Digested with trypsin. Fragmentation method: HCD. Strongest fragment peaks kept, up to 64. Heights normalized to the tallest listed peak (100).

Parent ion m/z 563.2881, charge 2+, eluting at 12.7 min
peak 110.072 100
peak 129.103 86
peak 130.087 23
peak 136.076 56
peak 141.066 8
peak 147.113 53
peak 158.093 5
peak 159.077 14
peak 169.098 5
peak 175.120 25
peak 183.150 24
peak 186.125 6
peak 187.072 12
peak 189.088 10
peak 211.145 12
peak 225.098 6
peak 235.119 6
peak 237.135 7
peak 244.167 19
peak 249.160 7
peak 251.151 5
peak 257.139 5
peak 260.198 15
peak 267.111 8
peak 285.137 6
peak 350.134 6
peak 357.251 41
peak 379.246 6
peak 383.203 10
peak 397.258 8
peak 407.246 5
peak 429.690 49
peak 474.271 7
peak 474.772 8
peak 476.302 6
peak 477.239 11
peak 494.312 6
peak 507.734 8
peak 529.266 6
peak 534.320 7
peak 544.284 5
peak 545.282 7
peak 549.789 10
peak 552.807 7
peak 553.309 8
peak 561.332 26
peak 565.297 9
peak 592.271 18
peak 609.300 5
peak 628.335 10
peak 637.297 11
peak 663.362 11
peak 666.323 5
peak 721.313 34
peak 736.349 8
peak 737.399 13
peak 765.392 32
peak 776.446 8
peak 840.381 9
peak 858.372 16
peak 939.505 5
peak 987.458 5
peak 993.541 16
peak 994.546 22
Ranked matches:
#1 GEYIEHHLK 0.99
Modifications: none; Chemical formula: C51H76N14O15; Calculated monoisotopic mass: 1124.5615 Da; Precursor error: +0.2 ppm; Share of listed intensity explained: 43%; Bonds covered: 7 of 8; Precursor neutral mass: 1124.562 Da; Specificity: one end was not made by the enzyme
Marked peaks: immonium H = 110.072, y_1-H2O = 129.103, y_1-NH3 = 130.087, immonium Y = 136.076, y_1 = 147.113, a_2 = 159.077, b_2 = 187.072, y_2 = 260.198, b_3 = 350.134, y_3-H2O = 379.246, y_3 = 397.258, y_4 = 534.320, b_5 = 592.271, y_5 = 663.362, y_6 = 776.446, y_7 = 939.505